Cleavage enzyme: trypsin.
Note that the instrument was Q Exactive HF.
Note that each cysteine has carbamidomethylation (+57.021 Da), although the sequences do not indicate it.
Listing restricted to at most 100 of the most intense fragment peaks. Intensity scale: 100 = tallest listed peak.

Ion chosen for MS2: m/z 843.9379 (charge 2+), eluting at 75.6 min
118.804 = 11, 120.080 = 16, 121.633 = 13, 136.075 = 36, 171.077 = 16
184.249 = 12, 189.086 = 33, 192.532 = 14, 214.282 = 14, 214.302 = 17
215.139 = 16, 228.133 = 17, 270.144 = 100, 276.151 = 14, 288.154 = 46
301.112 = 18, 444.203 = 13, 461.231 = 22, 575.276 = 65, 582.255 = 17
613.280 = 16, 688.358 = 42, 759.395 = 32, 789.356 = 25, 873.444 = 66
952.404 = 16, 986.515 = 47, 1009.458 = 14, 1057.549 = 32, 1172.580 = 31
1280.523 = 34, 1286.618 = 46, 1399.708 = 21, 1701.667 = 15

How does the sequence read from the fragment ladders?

Precursor (2+) at m/z 843.9379: neutral mass 1685.861 Da.

y series, C-terminal residue first, counted from water plus a proton (19.018):
y2 276.151: +257.133 = a gap consistent with A + W, or E + K, or R + T
y4 461.231: +185.080 = a gap consistent with A + N, or G + Q
y5 575.276: +114.045 = N
y6 688.358: +113.082 = L/I
y7 759.395: +71.037 = A
y8 873.444: +114.049 = N
y9 986.515: +113.071 = L/I
y10 1057.549: +71.034 = A
y11 1172.580: +115.031 = D
y12 1286.618: +114.038 = N
y13 1399.708: +113.090 = L/I
Difference between MH+ and the last y ion: 287.16 = a gap consistent with M + R

The b-ion series, read from the N-terminus, with a start of 1.007 (one proton):
b2 189.086: +188.079 = a gap consistent with G + M, or S + T
b3 288.154: +99.068 = V

That gives (188.079 Da)VLNDALNALN(185.080 Da)(257.133 Da); these steps do not settle the rest. Any L could be I.

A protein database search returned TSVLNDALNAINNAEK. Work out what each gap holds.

- TS: calculated 188.080, observed 188.079
- NA: calculated 185.080, observed 185.080
- EK: calculated 257.138, observed 257.133
Its calculated mass is 1685.858 Da, and the precursor gives 1685.861.

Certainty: near certain
Fragment matches:
y2+: 276.151
y4+: 461.231
y5+: 575.276
y6+: 688.358
y7+: 759.395
y8+: 873.444
y9+: 986.515
y10+: 1057.549
y11+: 1172.580
y12+: 1286.618
y13+: 1399.708
b2+: 189.086
b3+: 288.154
y4-NH3+: 444.203
b2-H2O+: 171.077
b3-H2O+: 270.144
b6-NH3+: 613.280
int(LN): 228.133
int(NDA): 301.112